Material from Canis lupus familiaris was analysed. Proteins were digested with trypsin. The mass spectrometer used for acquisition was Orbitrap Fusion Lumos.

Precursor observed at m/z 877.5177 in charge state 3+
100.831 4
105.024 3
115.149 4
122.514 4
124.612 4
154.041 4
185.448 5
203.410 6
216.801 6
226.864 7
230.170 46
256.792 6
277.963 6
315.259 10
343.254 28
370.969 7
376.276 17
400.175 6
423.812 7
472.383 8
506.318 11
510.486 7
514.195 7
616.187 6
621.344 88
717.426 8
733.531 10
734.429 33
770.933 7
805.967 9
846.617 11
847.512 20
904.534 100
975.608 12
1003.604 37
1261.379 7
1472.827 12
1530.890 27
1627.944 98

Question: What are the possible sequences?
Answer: {"[TMT6plex]-LYDILGVPPGASENELK[TMT6plex]K[TMT6plex]": 0.99}

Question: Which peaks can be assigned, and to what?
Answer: 376.28 is y1 +K[TMT6plex]; 733.53 is y2 +K[TMT6plex]; 846.62 is y3 +L; 423.81 is y3^2; 717.43 is y9^2; 1530.89 is y10 +P; 1627.94 is y11 +P; 343.25 is b1 +[TMT6plex]-L; 506.32 is b2 +Y; 621.34 is b3 +D; 734.43 is b4 +I; 847.51 is b5 +L; 904.53 is b6 +G; 1003.60 is b7 +V; 805.97 is y11-17^2; 315.26 is a1; 975.61 is a7; 230.17 is tag ion

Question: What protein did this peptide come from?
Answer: DnaJ homolog subfamily A member 2 (A0A8C0N728), residues 220 to 237 (not unique: other genes encoding it, 3).

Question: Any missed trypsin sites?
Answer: Missed sites: 1, after K17.

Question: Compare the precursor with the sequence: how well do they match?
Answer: Since the calculated m/z is 877.5173, the error works out to +0.5 ppm.